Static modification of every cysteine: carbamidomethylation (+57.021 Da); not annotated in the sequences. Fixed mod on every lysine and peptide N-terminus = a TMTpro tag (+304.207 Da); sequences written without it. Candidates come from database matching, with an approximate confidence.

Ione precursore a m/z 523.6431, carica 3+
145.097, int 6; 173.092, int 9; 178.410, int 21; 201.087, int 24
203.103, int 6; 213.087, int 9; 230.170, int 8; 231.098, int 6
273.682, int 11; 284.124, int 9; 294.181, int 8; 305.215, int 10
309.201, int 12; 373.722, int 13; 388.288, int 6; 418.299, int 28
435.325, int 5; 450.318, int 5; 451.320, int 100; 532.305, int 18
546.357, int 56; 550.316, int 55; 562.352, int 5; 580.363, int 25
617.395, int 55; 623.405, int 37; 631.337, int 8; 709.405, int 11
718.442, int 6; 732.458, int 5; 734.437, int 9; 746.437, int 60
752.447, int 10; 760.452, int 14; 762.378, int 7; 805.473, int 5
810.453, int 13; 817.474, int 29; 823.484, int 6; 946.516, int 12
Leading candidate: LQAEAETAK
Confidence: 0.99
Molecular formula: C56[13C]14H119N13[15N]4O22 | Theoretical neutral mass: 1567.9067 Da | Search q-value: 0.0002 | Protein: Sterile alpha motif domain-containing protein 12 (SAMD12, Q8N8I0) | Position in protein: 56-64 | Taxon: Homo sapiens | Observed mass: 1567.907 Da | Residues whose order the peaks leave open: T7-A8
Labelled peaks: 145.097 int. TA-CO, 173.092 int. TA, 201.087 int. AE, 203.103 int. ET-CO, 213.087 int. ET-H2O, 231.098 int. ET, 305.215 intact tag, 418.299 b(1), 451.320 y(1), 546.357 b(2), 617.395 b(3), 623.405 y(3), 718.442 a(4), 734.437 y(4)-H2O, 746.437 b(4), 752.447 y(4), 805.473 y(5)-H2O, 817.474 b(5), 823.484 y(5), 946.516 b(6)

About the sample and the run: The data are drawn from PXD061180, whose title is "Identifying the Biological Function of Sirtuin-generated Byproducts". The sample material stems from Homo sapiens. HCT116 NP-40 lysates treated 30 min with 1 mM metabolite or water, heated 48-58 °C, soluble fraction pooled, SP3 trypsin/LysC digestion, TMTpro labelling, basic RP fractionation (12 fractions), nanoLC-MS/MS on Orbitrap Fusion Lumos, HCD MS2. Conditions of this sample: strain: HCT116; material: cell lysate; extract: soluble fraction after 48-58 °C heat gradient; multiplexed treatments: water control, O-acetyl-ADP-ribose, ADP-ribose, nicotinamide, NAD, AMP (1 mM each). Proteolysis: trypsin. How were the spectra acquired? On Orbitrap Fusion Lumos, using HCD.